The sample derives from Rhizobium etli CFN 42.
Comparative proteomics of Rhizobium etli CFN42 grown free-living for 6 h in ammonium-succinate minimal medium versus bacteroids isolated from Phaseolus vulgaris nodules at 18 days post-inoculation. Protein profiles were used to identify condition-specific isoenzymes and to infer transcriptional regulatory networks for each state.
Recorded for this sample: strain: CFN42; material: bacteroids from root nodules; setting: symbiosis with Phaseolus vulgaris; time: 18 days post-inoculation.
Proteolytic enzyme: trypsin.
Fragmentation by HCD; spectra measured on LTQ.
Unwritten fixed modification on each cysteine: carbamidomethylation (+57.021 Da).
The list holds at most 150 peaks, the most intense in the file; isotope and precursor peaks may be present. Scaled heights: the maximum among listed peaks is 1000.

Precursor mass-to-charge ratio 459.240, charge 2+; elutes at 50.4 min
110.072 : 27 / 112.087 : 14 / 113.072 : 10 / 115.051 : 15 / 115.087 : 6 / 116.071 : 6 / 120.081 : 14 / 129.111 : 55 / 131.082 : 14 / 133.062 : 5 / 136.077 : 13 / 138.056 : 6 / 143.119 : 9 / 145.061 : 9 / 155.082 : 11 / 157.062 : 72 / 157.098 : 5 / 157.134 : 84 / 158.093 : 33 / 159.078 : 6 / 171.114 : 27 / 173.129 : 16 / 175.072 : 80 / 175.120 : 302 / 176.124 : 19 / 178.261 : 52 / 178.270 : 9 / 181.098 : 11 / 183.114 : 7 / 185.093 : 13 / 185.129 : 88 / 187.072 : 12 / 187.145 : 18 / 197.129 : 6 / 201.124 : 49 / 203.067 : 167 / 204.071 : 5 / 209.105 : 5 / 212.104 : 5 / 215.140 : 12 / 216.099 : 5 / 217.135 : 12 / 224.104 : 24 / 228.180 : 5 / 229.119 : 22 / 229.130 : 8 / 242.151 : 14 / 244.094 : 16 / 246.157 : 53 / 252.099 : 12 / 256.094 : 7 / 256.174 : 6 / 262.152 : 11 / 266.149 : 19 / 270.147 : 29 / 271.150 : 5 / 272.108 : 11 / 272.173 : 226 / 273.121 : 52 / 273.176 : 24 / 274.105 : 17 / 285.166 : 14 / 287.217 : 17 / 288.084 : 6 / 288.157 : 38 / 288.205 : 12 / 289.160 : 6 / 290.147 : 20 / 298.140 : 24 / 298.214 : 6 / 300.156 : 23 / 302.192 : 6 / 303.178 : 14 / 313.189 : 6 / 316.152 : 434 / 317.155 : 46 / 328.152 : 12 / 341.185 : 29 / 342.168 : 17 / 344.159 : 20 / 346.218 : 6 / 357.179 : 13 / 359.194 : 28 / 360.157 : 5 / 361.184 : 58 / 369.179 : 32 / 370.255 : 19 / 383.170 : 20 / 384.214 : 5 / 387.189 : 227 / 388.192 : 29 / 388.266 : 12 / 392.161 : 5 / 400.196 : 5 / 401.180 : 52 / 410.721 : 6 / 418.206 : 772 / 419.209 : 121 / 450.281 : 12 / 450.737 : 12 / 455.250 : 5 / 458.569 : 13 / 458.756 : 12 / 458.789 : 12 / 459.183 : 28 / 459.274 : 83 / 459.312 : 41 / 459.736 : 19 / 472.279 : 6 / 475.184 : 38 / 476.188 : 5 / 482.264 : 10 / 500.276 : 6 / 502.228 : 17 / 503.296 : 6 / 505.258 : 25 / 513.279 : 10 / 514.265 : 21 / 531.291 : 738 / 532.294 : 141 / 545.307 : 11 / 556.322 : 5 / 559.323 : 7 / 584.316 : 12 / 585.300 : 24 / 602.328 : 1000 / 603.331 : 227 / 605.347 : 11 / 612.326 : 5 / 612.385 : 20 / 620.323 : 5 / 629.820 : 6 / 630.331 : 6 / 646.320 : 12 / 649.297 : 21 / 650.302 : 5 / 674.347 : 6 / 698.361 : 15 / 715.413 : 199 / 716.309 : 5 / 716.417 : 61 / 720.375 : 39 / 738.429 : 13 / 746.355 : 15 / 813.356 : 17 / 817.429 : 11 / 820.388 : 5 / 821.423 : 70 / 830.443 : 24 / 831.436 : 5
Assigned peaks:
m/z 175.120: y(1) +R
m/z 290.147: y(2) +D
m/z 361.184: y(3) +A
m/z 418.206: y(4) +G
m/z 531.291: y(5) +I
m/z 266.149: y(5)++
m/z 602.328: y(6) +A
m/z 715.413: y(7) +I
m/z 830.443: y(8) +D
m/z 203.067: b(2) +SD
m/z 316.152: b(3) +I
m/z 387.189: b(4) +A
m/z 500.276: b(5) +I
m/z 158.093: y(1)-NH3
m/z 273.121: y(2)-NH3
m/z 344.159: y(3)-NH3
m/z 400.196: y(4)-H2O
m/z 401.180: y(4)-NH3
m/z 513.279: y(5)-H2O
m/z 514.265: y(5)-NH3
m/z 584.316: y(6)-H2O
m/z 585.300: y(6)-NH3
m/z 298.140: b(3)-H2O
m/z 369.179: b(4)-H2O
m/z 482.264: b(5)-H2O
m/z 175.072: a(2)
m/z 288.157: a(3)
m/z 359.194: a(4)
m/z 472.279: a(5)
m/z 143.119: int(IG-CO)
m/z 157.134: int(IA-CO)
m/z 159.078: int(AD-CO)
m/z 171.114: int(IG)
m/z 185.129: int(IA)
m/z 187.072: int(AD)
m/z 201.124: int(DI-CO)
m/z 229.119: int(DI)
m/z 242.151: int(AIG)
m/z 244.094: int(GAD)
m/z 298.214: int(IAI)
m/z 300.156: int(DIA)
m/z 313.189: int(AIGA)
m/z 357.179: int(IGAD)
m/z 112.087: imm R-NH3
m/z 176.124: y(1) M+1
m/z 204.071: b(2) M+1
m/z 289.160: a(3) M+1
m/z 317.155: b(3) M+1
m/z 388.192: b(4) M+1
m/z 419.209: y(4) M+1
m/z 532.294: y(5) M+1
m/z 603.331: y(6) M+1
m/z 716.417: y(7) M+1
Top hit: SDIAIGADR, confident
Modifications: none; Formula: C37H64N12O15; Intensity explained: 76%; Bonds covered: 8 of 8; Source protein: Adenine deaminase 1 (ade1, Q2K5M6); Taxon: Rhizobium etli; Measured neutral mass: 916.465 Da; Order not fixed by the main ion series: none